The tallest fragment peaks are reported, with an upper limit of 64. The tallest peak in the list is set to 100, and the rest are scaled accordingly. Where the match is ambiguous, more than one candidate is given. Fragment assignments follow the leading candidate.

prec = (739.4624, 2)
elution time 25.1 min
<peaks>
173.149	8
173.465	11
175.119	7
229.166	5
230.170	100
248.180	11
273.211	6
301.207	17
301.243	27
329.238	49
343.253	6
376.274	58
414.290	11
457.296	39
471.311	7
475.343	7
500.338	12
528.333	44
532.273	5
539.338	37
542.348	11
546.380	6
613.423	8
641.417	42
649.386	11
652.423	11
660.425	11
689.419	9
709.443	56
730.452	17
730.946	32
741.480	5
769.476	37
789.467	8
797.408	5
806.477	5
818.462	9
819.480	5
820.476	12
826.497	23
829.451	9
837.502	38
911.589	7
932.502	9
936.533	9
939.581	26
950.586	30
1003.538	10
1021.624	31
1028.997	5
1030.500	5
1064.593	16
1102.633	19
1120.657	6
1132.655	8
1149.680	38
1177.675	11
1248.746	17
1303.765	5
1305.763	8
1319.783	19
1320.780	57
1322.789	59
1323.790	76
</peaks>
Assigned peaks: 376.274 = y1 +K(+229.16), 539.338 = y2 +Y, 652.423 = y3 +L, 709.443 = y4 +G, 837.502 = y5 +Q, 950.586 = y6 +L, 1021.624 = y7 +A, 1149.680 = y8 +Q, 329.238 = b1 +(+229.16)-V, 457.296 = b2 +Q, 528.333 = b3 +A, 641.417 = b4 +L, 769.476 = b5 +Q, 826.497 = b6 +G, 939.581 = b7 +L, 820.476 = y5-17, 1132.655 = y8-17, 301.243 = a1, 500.338 = a3, 613.423 = a4, 741.480 = a5, 911.589 = a7, 730.452 = precursor-18(2+), 730.946 = precursor-17(2+), 230.170 = whole tag
ID: (+229.16)-VQALQGLYK(+229.16) (confidence 0.99)
Elemental formula: C63[13C]8H118N14[15N]2O17; Calculated mass: 1476.9070 Da; Mass error: +2.2 ppm; Intensity explained: 60%; Bond coverage: 8 of 8; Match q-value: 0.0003; Residues whose order the peaks leave open: none

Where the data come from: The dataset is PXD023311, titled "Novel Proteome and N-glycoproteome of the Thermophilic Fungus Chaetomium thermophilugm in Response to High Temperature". The sample originates from Thermochaetoides thermophila. The sample: strain: CGMCC 3.17990; material: mycelium; medium: CCM medium; time: 3 days growth; temperature: 30, 50 and 55 °C mixed in one TMT set; fraction: 11. Cleaved with trypsin. Fragmentation by HCD; spectra measured on Q Exactive Plus.